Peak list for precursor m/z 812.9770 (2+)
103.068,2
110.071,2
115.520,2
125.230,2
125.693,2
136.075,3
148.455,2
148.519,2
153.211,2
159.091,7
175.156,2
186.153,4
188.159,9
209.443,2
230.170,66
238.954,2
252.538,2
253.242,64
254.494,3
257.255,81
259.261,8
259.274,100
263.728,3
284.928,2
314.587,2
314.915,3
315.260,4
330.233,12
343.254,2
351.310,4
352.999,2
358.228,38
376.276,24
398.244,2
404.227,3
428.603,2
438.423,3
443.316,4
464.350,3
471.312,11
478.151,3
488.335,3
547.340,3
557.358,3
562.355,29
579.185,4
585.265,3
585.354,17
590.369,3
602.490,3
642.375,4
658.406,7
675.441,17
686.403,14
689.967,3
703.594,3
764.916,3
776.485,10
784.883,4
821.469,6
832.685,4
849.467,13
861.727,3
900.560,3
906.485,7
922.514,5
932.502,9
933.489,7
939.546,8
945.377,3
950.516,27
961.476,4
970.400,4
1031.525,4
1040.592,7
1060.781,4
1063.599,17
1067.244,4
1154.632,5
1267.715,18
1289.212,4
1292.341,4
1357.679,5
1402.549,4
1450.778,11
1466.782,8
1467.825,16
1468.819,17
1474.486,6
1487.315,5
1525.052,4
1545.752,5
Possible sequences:
- (+229.16)-QLNTYTLWK(+229.16) [99%]
Elemental formula: C71[13C]8H123N15[15N]2O19 | Monoisotopic mass: 1623.9390 Da | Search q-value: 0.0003 | Source protein: cathepsin X (MGAL_10B003539, A0A8B6BG46) | Residues the ladder does not order: none
Annotation: {"y1": 376.28, "y2": 562.36, "y3": 675.44, "y4": 776.49, "y5": 939.55, "y6": 1040.59, "y7": 1154.63, "y8": 1267.72, "b1": 358.23, "b2": 471.31, "b3": 585.35, "b4": 686.40, "b5": 849.47, "b6": 950.52, "b7": 1063.60, "y3-NH3": 658.41, "y5-NH3": 922.51, "b6-H2O": 932.50, "b6-NH3": 933.49, "a1": 330.23, "a2": 443.32, "a3": 557.36, "a5": 821.47, "Y immonium": 136.08, "W immonium": 159.09, "intact tag": 230.17}

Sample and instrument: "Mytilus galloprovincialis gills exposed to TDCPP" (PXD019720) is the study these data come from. Biological source: Mytilus galloprovincialis. The sample: run type: fraction series; material: gills; mixed conditions: control, solvent control (acetone) and TDCPP 10 µg/L at 7 and 28 days; extract: high pH reversed-phase peptide fraction; fraction: fraction 8. Proteins were proteolysed with trypsin. Note that the instrument was LTQ Orbitrap Elite.